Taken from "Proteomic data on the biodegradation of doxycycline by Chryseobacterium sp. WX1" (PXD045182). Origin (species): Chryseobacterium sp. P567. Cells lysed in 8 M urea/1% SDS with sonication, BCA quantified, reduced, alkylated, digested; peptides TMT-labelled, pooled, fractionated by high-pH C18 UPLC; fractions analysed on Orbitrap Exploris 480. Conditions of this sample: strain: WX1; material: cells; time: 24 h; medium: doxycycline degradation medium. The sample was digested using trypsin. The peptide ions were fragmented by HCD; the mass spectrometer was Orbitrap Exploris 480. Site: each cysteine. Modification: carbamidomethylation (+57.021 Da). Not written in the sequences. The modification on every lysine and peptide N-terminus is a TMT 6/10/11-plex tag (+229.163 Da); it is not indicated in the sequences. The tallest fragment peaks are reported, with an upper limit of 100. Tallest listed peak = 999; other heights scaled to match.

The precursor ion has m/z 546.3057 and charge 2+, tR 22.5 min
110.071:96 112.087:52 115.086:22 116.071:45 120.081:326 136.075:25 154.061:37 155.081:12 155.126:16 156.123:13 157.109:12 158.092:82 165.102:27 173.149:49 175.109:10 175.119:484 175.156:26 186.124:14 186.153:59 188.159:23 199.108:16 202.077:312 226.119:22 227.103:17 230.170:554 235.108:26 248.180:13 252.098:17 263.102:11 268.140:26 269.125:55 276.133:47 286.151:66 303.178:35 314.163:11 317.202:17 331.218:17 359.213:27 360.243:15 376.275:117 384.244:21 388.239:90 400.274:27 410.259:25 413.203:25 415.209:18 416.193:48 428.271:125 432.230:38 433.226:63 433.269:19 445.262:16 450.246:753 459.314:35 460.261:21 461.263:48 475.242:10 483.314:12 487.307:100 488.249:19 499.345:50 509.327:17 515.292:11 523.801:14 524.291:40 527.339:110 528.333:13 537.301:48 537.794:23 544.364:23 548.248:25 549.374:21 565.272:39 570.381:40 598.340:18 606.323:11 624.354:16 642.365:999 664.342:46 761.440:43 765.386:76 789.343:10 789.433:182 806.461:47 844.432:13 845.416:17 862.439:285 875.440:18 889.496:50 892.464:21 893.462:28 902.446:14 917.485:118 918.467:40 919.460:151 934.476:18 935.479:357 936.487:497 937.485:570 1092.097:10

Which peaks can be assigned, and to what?
imm. R-NH3 112.087; imm. F 120.081; y1-H2O 157.109; y1-NH3 158.092; y1 175.119; tag ion 230.170; int DF-CO 235.108; int DF 263.102; int FQ 276.133; y2-NH3 286.151; y2 303.178; a2 400.274; b2-H2O 410.259; b2 428.271; y3 450.246; a3 499.345; b3-H2O 509.327; b3 527.339; p-H2O++ 537.301; p-NH3++ 537.794; y4-NH3 548.248; y4 565.272; b4-H2O 624.354; b4 642.365; y5 664.342; a5 761.440; y6 765.386; b5 789.433; a6 889.496; b6 917.485

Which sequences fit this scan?
PTVDFQR [99%]

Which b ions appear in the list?
b2, b3, b4, b5 and b6.

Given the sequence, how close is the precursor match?
That is an error of -0.5 ppm, since the calculated m/z is 546.3060.

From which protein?
TonB-dependent siderophore receptor (EG352_17140, A0AAD0Z0T7, Chryseobacterium indologenes), residues 191 to 197; it is shared, with other genes numbering 2.

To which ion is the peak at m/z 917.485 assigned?
At m/z 917.485: b6, corresponding to the first 6 residues (PTVDFQ), charge 1+.